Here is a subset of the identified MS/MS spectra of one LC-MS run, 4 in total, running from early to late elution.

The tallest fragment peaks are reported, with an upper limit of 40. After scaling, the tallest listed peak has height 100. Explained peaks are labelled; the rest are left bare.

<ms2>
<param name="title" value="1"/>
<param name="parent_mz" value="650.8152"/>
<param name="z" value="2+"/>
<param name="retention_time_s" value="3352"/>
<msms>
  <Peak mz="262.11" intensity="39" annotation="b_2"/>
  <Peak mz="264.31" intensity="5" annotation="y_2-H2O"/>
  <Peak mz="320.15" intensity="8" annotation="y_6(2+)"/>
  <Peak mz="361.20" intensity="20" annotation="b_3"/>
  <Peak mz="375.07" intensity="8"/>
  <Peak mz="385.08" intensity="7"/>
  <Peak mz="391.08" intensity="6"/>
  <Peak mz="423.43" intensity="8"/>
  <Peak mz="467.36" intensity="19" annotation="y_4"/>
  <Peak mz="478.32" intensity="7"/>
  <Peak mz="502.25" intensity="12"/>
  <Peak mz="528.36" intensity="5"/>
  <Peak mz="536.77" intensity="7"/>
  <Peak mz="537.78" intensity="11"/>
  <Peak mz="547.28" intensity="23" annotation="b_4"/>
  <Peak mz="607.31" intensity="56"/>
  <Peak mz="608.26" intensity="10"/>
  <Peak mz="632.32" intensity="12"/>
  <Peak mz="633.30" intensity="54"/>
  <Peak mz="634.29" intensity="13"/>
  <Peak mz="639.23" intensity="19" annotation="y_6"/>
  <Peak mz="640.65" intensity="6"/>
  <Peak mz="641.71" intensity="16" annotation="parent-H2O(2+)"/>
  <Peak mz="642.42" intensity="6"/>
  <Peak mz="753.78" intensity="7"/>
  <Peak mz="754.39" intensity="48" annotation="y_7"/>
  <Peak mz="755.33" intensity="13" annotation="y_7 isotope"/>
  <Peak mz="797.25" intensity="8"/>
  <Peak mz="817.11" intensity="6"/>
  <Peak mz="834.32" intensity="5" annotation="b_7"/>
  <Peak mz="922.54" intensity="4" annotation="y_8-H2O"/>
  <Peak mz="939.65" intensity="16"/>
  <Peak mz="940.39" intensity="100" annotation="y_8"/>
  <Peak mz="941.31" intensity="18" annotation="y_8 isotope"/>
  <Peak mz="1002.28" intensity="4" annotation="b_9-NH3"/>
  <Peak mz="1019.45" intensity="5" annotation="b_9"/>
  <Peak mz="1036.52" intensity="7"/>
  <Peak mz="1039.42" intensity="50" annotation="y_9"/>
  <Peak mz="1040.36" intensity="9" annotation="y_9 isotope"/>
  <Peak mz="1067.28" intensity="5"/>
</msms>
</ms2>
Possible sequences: {"FNVWDTAGQEK[Label:13C(6)]": 0.99}

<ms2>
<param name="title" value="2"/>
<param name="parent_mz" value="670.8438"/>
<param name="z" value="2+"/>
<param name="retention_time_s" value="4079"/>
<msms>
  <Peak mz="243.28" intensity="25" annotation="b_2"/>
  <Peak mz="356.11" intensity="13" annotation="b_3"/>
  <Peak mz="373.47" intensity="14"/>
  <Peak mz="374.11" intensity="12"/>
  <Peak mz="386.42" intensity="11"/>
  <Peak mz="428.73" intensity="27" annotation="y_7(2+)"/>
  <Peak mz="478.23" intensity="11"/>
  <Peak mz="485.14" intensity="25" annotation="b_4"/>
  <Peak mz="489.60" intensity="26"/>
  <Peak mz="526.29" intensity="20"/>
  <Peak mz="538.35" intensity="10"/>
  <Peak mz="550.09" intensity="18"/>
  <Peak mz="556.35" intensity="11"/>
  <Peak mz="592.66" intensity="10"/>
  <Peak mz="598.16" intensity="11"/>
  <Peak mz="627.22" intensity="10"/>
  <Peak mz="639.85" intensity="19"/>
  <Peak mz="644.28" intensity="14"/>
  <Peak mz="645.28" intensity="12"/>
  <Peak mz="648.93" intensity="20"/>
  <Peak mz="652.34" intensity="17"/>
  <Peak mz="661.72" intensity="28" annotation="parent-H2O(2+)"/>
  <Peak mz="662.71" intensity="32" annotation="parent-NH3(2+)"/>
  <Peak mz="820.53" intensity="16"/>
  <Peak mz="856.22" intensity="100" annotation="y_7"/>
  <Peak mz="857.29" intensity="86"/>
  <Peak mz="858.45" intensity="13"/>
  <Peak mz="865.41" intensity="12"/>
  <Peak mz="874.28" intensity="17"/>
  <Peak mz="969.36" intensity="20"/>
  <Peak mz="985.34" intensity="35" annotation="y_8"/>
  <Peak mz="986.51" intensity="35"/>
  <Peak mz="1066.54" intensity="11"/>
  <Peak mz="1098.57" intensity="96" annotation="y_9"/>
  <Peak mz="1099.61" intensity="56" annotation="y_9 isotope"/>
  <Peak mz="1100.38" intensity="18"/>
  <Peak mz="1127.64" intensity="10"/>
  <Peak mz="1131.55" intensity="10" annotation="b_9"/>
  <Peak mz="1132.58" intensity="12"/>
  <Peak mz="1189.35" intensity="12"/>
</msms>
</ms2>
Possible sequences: {"LEIEPEWAYGK[Label:13C(6)]": 0.99}

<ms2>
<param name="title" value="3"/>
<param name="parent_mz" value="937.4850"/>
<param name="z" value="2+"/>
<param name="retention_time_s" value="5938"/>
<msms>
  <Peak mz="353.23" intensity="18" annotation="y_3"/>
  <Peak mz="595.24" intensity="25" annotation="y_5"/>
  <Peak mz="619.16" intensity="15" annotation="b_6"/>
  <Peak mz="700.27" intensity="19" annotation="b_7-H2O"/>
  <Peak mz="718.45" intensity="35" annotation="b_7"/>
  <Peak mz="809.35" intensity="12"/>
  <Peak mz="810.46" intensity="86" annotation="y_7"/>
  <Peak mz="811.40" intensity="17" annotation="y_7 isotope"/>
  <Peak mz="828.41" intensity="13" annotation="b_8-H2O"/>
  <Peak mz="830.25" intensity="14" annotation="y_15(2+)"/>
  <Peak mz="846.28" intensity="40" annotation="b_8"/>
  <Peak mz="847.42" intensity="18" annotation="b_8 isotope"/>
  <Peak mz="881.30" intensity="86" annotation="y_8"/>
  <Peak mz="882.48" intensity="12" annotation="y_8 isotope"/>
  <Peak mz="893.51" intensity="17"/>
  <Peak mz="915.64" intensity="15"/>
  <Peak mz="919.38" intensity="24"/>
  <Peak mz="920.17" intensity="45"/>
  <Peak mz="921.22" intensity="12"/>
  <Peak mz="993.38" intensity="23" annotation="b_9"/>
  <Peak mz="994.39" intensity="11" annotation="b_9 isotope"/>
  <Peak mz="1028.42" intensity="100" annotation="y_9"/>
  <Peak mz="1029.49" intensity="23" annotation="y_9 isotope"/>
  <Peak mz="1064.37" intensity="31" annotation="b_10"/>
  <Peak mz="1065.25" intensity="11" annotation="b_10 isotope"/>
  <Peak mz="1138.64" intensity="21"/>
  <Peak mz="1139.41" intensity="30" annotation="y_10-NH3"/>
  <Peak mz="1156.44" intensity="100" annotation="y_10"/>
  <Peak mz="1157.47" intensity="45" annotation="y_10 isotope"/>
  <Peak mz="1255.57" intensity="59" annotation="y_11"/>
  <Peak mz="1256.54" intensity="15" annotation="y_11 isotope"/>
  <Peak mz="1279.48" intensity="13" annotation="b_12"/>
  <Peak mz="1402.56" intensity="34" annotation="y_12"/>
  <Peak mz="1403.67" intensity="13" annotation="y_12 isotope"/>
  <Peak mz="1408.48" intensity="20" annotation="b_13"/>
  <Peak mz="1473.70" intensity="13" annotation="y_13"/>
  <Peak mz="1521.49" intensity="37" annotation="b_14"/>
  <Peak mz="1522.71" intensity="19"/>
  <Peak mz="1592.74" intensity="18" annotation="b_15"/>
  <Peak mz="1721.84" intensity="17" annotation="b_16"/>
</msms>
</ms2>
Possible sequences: {"ITGEAFVQFASQELAEK[Label:13C(6)]": 0.99}

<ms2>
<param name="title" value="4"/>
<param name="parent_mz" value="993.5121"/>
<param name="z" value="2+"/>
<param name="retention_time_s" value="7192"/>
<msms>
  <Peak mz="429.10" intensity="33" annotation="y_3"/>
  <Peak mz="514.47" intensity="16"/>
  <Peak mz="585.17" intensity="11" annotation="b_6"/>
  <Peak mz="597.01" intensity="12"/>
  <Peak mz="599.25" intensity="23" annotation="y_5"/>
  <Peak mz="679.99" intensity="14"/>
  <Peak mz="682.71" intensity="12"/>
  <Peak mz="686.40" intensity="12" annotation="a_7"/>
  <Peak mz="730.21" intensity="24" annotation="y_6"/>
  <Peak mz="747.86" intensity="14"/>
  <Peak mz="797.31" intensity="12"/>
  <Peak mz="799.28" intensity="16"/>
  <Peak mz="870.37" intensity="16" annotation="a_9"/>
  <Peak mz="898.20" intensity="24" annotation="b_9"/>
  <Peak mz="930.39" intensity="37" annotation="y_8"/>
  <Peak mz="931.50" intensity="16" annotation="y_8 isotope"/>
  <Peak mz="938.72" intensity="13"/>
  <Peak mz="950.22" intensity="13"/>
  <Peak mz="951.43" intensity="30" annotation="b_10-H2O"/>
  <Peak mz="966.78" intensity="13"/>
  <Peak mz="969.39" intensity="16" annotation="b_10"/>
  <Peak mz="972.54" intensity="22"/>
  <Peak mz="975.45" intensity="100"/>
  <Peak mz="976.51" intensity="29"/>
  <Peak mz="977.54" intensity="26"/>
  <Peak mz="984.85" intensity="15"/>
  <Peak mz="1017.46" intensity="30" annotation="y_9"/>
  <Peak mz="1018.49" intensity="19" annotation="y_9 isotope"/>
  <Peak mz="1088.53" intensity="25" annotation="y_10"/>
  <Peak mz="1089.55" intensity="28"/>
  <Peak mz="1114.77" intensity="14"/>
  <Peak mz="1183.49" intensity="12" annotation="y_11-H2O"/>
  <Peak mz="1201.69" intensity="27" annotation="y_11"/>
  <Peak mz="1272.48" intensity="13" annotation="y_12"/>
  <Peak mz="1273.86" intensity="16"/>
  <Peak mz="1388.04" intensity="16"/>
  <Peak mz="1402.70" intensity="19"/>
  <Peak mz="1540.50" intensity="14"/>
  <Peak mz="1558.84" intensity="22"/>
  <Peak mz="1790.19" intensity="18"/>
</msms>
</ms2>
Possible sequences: {"VPSTEAEALASSLMGLFEK[Label:13C(6)]": 0.99}

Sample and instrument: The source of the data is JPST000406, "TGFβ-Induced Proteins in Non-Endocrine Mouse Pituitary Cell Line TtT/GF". Sample from Mus musculus. Recorded for this sample: strain: TtT/GF; material: cultured cells; silac mix: vehicle (light) and TGFβ (heavy); fraction: fraction 3. The peptides result from digestion with trypsin. Acquired on LTQ Orbitrap. MS2 resolution: low (0.5 m/z tolerance).